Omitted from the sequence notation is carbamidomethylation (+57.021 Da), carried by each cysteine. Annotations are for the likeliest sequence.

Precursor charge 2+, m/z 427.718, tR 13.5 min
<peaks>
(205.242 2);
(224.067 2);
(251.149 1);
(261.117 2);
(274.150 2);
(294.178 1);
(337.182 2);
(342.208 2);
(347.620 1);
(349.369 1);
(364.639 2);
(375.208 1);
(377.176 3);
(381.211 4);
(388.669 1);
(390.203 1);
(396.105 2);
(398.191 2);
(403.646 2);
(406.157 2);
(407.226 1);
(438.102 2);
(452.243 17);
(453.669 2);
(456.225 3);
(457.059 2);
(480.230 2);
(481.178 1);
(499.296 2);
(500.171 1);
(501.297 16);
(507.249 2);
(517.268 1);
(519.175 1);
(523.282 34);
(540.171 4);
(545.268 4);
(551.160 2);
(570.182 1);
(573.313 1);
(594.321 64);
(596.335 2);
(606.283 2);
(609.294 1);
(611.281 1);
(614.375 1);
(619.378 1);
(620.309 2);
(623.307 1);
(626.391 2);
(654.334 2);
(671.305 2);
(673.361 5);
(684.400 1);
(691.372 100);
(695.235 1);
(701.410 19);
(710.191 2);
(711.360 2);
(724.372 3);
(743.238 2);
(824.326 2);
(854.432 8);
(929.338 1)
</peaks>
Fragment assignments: y(2) at 294.178; y(3) at 381.211; y(4) at 452.243; y(5) at 523.282; y(6) at 594.321; y(7) at 691.372; b(2) at 261.117; y(7)-H2O at 673.361; y(7)-H2O^2 at 337.182; b(5)-H2O at 456.225; precursor at 854.432; internal AASF at 377.176; internal PAAASF at 545.268
Proposed sequence: YPAAASFK (confidence 99%)
Modifications: none
Elemental formula: C41H59N9O11
Share of listed intensity explained: 68%
Bond coverage: 6 of 7
Order not shown by the fragments: F7-K8

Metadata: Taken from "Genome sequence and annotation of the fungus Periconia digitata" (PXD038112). The sample originates from Periconia digitata. Conditions of this sample: strain: Y3 (CNCM I-4278); material: mycelium. Digestion: trypsin. Analysis was carried out on timsTOF Pro.